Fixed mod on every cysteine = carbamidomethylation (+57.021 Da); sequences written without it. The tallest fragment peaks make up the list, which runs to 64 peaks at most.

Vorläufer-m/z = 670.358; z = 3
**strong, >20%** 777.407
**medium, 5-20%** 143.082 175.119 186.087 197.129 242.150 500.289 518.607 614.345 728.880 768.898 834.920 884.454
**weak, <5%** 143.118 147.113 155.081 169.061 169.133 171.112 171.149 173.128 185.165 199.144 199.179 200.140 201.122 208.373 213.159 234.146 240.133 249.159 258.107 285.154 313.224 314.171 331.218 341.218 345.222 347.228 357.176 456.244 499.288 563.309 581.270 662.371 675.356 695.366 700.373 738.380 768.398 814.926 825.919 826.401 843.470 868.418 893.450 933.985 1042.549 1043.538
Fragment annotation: b2 at 143.082 | internal AV-28 at 143.118 | internal PG at 155.081 | internal AV at 171.112 | internal VV-28 at 171.149 | y1 at 175.119 | internal VV at 199.144 | b3 at 242.150 | internal QE at 258.107 | a4 at 313.224 | internal VVD at 314.171 | b4 at 341.218 | y3 at 345.222 | internal QEV at 357.176 | b5 at 456.244 | y8^2 at 500.289 | y10^2 at 614.345 | b14-18^2 at 695.366 | y12^2 at 700.373 | y13^2 at 728.880 | b15^2 at 768.398 | y14-17^2 at 768.898 | y14^2 at 777.407 | y15-18^2 at 825.919 | y15-17^2 at 826.401 | y15^2 at 834.920 | y7 at 843.470 | y16^2 at 884.454 | y17^2 at 933.985
Candidates:
* AAVVDPGGDLDRIQQEVAR: 90%
Modified residues: none; Chemical formula: C84H141N27O30; Theoretical neutral mass: 2008.0338 Da; Share of listed intensity explained: 77%; Bond coverage: 12 of 18; Observed mass: 2008.052 Da

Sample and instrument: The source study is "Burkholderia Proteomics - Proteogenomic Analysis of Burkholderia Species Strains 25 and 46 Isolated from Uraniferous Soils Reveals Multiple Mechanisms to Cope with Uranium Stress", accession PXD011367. Organism(s): Burkholderia sp. H5.7(2011). Experimental condition: strain: SRS-46; genome: SAMN08567954; material: cells; treatment: uranyl nitrate; dose: 1000 µM uranium; time: 1 day; medium: 4 M medium with 0.04% yeast extract. Proteolytic enzyme: trypsin. These spectra were measured on Q Exactive.